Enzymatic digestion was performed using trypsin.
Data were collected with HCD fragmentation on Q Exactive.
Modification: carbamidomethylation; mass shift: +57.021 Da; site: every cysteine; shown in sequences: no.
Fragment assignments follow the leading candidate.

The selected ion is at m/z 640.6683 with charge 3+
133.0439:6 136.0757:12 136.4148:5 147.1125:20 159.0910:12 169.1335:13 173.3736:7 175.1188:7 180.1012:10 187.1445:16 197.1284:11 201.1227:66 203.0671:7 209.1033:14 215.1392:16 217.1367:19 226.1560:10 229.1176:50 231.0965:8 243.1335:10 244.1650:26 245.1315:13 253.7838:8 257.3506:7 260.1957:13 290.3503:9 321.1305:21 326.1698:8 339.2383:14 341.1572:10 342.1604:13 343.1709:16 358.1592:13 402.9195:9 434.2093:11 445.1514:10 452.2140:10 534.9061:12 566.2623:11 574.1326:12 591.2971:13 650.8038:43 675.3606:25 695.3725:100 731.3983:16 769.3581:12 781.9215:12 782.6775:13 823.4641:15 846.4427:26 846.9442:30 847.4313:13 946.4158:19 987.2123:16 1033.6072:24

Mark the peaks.
147.1125: y1, 201.1227: a2, 226.1560: y2-H2O, 229.1176: b2, 244.1650: y2, 339.2383: int(PLK), 358.1592: b3, 452.2140: int(PPQE), 695.3725: y6, 731.3983: y13++, 781.9215: y14++, 823.4641: y7, 846.4427: y15++, 846.9442: y15++ isotope, 1033.6072: y9

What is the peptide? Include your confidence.
  VEETLEDAPLKPPQEPK (confidence 99%)